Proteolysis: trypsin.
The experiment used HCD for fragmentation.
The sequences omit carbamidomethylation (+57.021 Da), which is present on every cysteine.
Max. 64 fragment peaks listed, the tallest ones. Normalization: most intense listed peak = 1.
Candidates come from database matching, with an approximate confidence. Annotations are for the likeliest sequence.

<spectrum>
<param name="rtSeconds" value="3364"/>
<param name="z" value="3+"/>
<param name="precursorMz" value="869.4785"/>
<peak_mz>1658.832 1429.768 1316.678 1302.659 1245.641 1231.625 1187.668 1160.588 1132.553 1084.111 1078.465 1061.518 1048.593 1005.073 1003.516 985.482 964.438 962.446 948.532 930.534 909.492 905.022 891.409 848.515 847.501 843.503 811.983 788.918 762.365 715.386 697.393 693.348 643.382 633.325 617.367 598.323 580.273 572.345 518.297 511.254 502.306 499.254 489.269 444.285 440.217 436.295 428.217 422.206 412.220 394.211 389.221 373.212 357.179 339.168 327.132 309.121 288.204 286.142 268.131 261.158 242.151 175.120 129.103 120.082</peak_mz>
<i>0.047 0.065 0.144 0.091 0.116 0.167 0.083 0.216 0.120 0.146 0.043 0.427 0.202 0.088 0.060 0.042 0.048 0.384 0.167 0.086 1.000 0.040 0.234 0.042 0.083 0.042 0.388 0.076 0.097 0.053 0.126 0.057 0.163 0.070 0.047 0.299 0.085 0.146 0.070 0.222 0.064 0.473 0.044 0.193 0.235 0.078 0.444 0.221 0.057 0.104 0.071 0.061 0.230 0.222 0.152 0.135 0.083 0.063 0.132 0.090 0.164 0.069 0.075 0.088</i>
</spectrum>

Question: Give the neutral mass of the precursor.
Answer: 2605.414 Da, the result of (m/z minus 1.00728) times 3.

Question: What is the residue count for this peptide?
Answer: Length: 28 residues.

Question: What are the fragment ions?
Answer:
444.285: y4
572.345: y6 +GA
643.382: y7 +A
843.503: y9 +SL
930.534: y10 +S
1187.668: y13 +SGL
811.983: y17^2
847.501: y18^2 +A
905.022: y19^2 +D
948.532: y20^2 +S
1005.073: y21^2 +L
1048.593: y22^2 +S
1084.111: y23^2 +A
327.132: b4
440.217: b5 +L
511.254: b6 +A
129.103: y1-H2O
309.121: b4-H2O
422.206: b5-H2O
580.273: b7-H2O
412.220: a5
242.151: int. LAG
436.295: int. PPLK

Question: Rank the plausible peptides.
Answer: (pyro)-QAGSLASLSDAPPLKSGLSSLAGAPSLK
P(correct): 99%
Alternatives: none

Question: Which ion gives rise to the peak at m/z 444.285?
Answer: That peak, m/z 444.285, is y4: the last 4 residues (PSLK), charge 1+.

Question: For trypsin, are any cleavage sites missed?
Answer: Cleavage was missed after K15, for a total of 1.

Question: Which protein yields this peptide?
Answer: Centrosomal protein 43 (CEP43, O95684), residues 276 to 303.